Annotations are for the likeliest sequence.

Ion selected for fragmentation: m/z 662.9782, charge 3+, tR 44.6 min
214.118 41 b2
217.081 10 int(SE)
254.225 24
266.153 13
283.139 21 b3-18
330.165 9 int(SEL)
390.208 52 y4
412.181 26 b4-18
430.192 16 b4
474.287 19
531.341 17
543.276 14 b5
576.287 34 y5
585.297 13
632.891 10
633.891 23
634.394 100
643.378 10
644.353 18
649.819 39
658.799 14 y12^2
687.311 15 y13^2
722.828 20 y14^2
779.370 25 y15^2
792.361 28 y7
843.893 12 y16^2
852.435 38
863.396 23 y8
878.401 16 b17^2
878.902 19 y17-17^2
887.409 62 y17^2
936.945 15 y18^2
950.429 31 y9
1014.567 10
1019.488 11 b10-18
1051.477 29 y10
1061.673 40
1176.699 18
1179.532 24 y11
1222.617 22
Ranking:
  [+43.0058]-AVSELAGHQTSAESWGTGR (near certain, 99%)
PTMs: carbamylation on the N-terminus | Chemical formula: C82H127N27O31 | Monoisotopic mass: 1985.9191 Da | Precursor mass error: -3.2 ppm | Intensity explained: 58% | Bond coverage: 15 of 18

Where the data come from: Sample organism: Homo sapiens. The sample: strain: BT-474; material: cultured breast cancer cells; extract: full proteome, hydrophilic strong anion exchange fractionation; fraction: 9. Fragmentation was done with HCD.